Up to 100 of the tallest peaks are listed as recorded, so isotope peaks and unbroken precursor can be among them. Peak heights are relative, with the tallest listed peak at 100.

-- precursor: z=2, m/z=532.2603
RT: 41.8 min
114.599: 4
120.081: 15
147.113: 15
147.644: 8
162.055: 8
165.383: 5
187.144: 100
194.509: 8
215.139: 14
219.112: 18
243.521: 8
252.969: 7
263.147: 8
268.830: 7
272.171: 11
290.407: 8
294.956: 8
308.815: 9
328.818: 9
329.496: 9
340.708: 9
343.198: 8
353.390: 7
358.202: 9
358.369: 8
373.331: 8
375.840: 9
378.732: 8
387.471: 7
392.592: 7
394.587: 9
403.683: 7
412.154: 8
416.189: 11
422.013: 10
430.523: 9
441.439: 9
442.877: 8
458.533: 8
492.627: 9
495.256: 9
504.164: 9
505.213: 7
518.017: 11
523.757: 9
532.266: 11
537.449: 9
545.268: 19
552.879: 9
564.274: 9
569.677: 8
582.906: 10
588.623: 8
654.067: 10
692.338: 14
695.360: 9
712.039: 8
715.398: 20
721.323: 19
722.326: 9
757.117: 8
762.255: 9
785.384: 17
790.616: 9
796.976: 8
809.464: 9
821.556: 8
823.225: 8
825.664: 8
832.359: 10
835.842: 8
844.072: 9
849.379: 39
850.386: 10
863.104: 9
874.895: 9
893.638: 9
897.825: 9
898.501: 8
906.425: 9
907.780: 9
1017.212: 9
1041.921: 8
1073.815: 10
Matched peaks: y1 147.113, y5 721.323, y6 849.379, b2 215.139, b3 343.198, y6-CH4SO 785.384, y6-NH3 832.359, y6-H2O^2 416.189, a2 187.144, internal-TM(+15.99)Y 412.154, y5 13C 722.326, y6 13C 850.386
Proposed peptide: TLQTM(+15.99)YYK, probability 90%
PTMs: oxidation on M5
Calculated monoisotopic mass: 1062.5056 Da
Cleavages seen: 3 of 7
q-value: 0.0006
Protein match: GHMP kinase N-terminal domain-containing protein (CHLRE_02g145050v5, A8J0V1)
Neutral mass: 1062.506 Da
Order taken from the database: T1-L2, T4-Y7

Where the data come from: Taxon: Chlamydomonas reinhardtii. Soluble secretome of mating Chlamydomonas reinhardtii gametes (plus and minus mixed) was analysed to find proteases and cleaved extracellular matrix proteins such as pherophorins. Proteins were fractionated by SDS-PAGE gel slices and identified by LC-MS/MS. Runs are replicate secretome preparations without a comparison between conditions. Recorded for this sample: material: soluble secretome of mating gametes; extract: SDS-PAGE gel slice, tryptic digest. Digest: trypsin. Mass spectrometer used: Orbitrap Fusion.